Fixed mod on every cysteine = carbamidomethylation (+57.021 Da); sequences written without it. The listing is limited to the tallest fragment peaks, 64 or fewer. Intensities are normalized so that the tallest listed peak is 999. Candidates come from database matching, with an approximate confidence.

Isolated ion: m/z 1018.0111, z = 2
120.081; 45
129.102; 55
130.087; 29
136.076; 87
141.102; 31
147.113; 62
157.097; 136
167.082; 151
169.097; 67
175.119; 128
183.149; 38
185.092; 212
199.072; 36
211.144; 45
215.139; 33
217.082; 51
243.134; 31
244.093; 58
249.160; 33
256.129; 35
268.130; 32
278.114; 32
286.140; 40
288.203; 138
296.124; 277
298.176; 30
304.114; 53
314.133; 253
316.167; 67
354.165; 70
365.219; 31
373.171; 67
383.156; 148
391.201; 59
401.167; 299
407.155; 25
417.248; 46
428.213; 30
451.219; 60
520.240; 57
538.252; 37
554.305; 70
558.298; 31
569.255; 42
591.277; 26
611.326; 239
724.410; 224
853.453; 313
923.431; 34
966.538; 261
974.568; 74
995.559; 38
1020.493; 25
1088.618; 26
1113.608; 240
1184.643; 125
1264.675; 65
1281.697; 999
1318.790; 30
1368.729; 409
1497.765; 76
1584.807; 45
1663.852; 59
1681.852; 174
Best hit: (pyro)-QELPSESPAFIELGHELR 99%
Molecular formula: C91H139N23O30 | Calculated mass: 2034.0058 Da | Precursor mass error: +0.9 ppm | Matched intensity: 84% | Bond coverage: 15 of 17 | Precursor neutral mass: 2034.008 Da | Order taken from the database: Q1-L3
Fragment assignments: 120.081 imm. F, 141.102 PA-CO internal, 157.097 PS-CO internal, 167.082 PS-H2O internal, 169.097 PA internal, 175.119 y1, 183.149 LP-CO internal, 185.092 PS internal, 199.072 SE-H2O internal, 211.144 LP internal, 215.139 EL-CO internal, 217.082 SE internal, 243.134 EL internal, 256.129 SPA internal, 288.203 y2, 296.124 PSE-H2O internal, 298.176 LPS internal, 304.114 SES internal, 314.133 PSE internal, 316.167 PAF internal, 354.165 b3, 401.167 PSES internal, 417.248 y3, 451.219 b4, 520.240 b5-H2O, 538.252 b5, 554.305 y4, 569.255 PSESPA internal, 611.326 y5, 724.410 y6, 853.453 y7, 966.538 y8, 1113.608 y9, 1184.643 y10, 1264.675 y11-NH3, 1281.697 y11, 1368.729 y12, 1497.765 y13, 1584.807 y14, 1663.852 y15-H2O, 1681.852 y15

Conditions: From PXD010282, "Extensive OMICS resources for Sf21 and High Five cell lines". Organisms in this study: Spodoptera frugiperda and Trichoplusia ni. The sample: strain: Sf21; material: cells; extract: tryptic peptides, high pH reversed-phase prefractionated; method: MaxQuant Andromeda peak list, HCD FTMS. The digesting enzyme was trypsin. Peaks come from MaxQuant's processed lists, in which most multiply charged fragments are given as 1+.